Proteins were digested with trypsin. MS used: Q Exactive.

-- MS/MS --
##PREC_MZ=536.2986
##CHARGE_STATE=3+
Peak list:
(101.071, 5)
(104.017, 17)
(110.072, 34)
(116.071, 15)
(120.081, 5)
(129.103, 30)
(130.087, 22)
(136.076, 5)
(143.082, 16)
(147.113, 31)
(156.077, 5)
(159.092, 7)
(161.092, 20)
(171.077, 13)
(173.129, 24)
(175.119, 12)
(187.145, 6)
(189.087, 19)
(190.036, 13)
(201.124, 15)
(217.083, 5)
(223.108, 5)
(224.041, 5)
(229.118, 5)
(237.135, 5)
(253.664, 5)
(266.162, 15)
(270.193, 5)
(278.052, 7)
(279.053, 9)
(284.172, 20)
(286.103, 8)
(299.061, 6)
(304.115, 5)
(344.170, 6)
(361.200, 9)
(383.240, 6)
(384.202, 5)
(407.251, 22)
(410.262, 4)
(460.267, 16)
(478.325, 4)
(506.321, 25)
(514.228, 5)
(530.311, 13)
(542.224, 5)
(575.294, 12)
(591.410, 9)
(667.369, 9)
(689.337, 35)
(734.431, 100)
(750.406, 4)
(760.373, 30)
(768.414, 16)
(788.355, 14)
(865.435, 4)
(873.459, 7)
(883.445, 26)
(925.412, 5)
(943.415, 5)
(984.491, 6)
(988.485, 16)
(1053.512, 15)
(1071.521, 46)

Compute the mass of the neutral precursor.
1605.874 Da. Working: subtract the proton mass 1.00728 from the m/z, then multiply by 3.

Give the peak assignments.
175.119 -> y1, 361.200 -> y2, 460.267 -> y3, 575.294 -> y4, 689.337 -> y5, 760.373 -> y6, 873.459 -> y7, 988.485 -> y8, 270.193 -> b2, 407.251 -> b3, 506.321 -> b4, 253.664 -> b4^2, 734.431 -> b6, 344.170 -> y2-NH3, 478.325 -> a4, 110.072 -> immonium H, 159.092 -> immonium W

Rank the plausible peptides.
1. LRHVIDIANDVWR (99%)

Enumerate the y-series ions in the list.
y1, y2, y3, y4, y5, y6, y7 and y8.

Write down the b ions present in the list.
b2, b3, b4 and b6.

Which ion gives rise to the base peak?
Peak m/z 734.431 -> b6: the first 6 residues (LRHVID), charge 1+.